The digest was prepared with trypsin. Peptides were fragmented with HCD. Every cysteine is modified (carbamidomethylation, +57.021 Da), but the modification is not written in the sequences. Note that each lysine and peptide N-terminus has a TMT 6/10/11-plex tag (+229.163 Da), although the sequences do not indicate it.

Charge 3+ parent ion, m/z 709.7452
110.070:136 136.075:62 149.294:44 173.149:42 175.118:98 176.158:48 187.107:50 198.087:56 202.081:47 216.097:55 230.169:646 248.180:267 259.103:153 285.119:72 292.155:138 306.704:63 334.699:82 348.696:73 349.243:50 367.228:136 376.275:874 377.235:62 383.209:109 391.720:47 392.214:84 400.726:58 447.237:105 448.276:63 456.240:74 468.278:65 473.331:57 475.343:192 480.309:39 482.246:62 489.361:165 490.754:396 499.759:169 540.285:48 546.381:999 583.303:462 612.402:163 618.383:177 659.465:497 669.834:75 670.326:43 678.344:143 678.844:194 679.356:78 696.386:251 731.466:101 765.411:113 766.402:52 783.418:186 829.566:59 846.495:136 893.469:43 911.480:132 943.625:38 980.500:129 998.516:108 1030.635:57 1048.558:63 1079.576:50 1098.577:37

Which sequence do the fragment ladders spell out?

For the precursor at m/z 709.7452 in charge state 3+, the neutral mass is 2126.214 Da.

Reading from the C-terminal end, the y series starts at water plus a proton (19.018):
y1 376.275: +357.257 = K(+229.16)
y2 489.361: +113.086 = L/I
y3 546.381: +57.020 = G
y4 659.465: +113.084 = L/I
y6 829.566: +170.101 = a gap consistent with A + V, or G + L/I
y7 943.625: +114.059 = N
Between the last y ion and the whole peptide (MH+): 1183.60 = a gap, left open

The b ladder begins at 1.007 (a proton) and is read from the N-terminus:
b1 367.228: +366.221 = H with the terminal +229.16
b2 468.278: +101.050 = T
b3 583.303: +115.025 = D
b4 696.386: +113.083 = L/I
b5 783.418: +87.032 = S
b6 911.480: +128.062 = Q
b7 998.516: +87.036 = S

Between the cleavages of b 998.516 and y 943.625, by the precursor mass: 186.09 = a gap consistent with W, or S + V

Combined: HTDLSQS[186.09]N[170.101]LGLK. These steps give only the mass of each gap. Read L as L or I.

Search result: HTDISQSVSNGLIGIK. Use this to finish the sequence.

VS accounts for the 186.09 gap (calc. 186.100).
GL accounts for the 170.101 gap (calc. 170.106).
The peptide's calculated mass is 2126.210 Da.

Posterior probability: 99%
Assigned peaks:
m/z 110.07: immonium H
m/z 187.11: SV internal
m/z 198.09: SQ-H2O internal
m/z 202.08: SN internal
m/z 216.10: SQ internal
m/z 230.17: intact tag
m/z 259.10: SNG internal
m/z 292.16: b3^2+
m/z 348.70: b4^2+
m/z 367.23: b1
m/z 376.28: y1
m/z 383.21: b5-H2O^2+
m/z 392.21: b5^2+
m/z 447.24: b6-H2O^2+
m/z 456.24: b6^2+
m/z 468.28: b2
m/z 489.36: y2
m/z 490.75: b7-H2O^2+
m/z 499.76: b7^2+
m/z 540.29: b8-H2O^2+
m/z 546.38: y3
m/z 583.30: b3
m/z 659.47: y4
m/z 669.83: b11-NH3^2+
m/z 678.34: b11^2+
m/z 678.84: b11^2+ M+1
m/z 696.39: b4
m/z 765.41: b5-H2O
m/z 783.42: b5
m/z 829.57: y6
m/z 893.47: b6-H2O
m/z 911.48: b6
m/z 943.63: y7
m/z 980.50: b7-H2O
m/z 998.52: b7
m/z 1030.64: y8
m/z 1079.58: b8-H2O
Probably co-isolated: FAVALDSDQNNIHVK [z=3] - b2 448.28, y2 475.34, y3 612.40, b4 618.38, b5 731.47, b6 846.50, b8 1048.56